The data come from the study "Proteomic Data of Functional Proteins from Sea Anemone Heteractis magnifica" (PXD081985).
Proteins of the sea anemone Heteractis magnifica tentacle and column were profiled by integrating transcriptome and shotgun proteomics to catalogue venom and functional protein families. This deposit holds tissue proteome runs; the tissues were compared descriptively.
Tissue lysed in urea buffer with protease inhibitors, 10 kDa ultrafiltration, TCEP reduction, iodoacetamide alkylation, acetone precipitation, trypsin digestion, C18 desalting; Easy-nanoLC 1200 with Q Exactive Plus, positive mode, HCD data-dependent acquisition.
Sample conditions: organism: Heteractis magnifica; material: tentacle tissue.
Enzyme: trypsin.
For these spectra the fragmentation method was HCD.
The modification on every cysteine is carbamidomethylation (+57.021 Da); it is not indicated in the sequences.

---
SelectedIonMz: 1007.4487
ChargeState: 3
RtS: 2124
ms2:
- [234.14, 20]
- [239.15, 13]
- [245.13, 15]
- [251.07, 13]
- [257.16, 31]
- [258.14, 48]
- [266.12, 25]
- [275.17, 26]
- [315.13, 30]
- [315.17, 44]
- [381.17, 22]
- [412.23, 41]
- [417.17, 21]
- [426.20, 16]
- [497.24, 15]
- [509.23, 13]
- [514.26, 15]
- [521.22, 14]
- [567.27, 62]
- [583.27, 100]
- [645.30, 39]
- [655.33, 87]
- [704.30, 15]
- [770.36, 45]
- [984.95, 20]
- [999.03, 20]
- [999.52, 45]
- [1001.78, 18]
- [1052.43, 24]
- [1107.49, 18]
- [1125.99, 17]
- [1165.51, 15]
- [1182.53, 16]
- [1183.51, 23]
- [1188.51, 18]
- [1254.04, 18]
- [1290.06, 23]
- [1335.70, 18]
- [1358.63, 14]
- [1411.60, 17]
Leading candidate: KADQAMYEDLYYGNPYRGDN(+0.98)GWHQK
Certainty: strong, 90%
Formula: C134H186N36O43S | Monoisotopic mass: 3019.3195 Da | Precursor error: +1.6 ppm | Share of listed intensity explained: 67% | Bond coverage: 10 of 24 | Neutral mass: 3019.324 Da
Ions assigned:
257.16 y2-H2O
258.14 y2-NH3
266.12 HQ internal
275.17 y2
315.13 ADQ internal
315.17 b3
412.23 y3
426.20 b4-NH3
497.24 b5-NH3
509.23 GWHQ internal
514.26 b5
521.22 YEDL internal
583.27 b10++
645.30 b6
655.33 y5
770.36 y6
984.95 y16++
1052.43 b9
1125.99 b19++
1165.51 b10
1183.51 b20++
1188.51 y19++
1254.04 y20++
1358.63 y11